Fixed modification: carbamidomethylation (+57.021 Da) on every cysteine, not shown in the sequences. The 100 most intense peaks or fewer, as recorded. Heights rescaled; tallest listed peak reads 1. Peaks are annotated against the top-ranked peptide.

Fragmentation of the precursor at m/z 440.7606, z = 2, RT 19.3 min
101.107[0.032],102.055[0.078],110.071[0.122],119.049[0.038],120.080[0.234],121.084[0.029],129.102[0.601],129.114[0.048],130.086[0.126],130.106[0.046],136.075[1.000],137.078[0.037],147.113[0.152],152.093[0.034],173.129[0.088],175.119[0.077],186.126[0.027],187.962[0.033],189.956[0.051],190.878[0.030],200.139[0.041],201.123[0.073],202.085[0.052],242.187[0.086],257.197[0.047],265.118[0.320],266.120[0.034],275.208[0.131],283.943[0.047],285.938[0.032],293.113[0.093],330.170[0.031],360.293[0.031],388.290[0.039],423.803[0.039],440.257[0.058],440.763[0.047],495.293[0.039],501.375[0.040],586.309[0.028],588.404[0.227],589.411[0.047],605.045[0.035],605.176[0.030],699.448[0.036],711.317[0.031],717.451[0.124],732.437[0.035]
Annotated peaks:
  147.11 y1 +K
  275.21 y2 +K
  388.29 y3 +L
  501.38 y4 +L
  588.40 y5 +S
  717.45 y6 +E
  293.11 b2 +YE
  129.10 y1-H2O
  130.09 y1-NH3
  257.20 y2-H2O
  265.12 a2
  440.76 parent++
  173.13 int(SL-CO)
  201.12 int(SL)
  242.19 int(LK)
  101.11 immonium K
  102.06 immonium E
  136.08 immonium Y
  130.11 y1-H2O iso1
  137.08 immonium Y iso1
  266.12 a2 iso1
  589.41 y5 iso1
Suggested sequence: YESLLKK 99%
PTMs: none
Theoretical neutral mass: 879.5066 Da
Mass error: +0.1 ppm
Intensity explained: 73%
Backbone bonds with an ion: 6 of 6
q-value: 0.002
Neutral mass: 879.507 Da

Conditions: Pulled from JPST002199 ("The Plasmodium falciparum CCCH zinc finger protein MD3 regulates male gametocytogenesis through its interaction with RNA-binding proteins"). Sample details: organism: Plasmodium falciparum. The proteins underwent trypsin digestion. Dissociation method: HCD.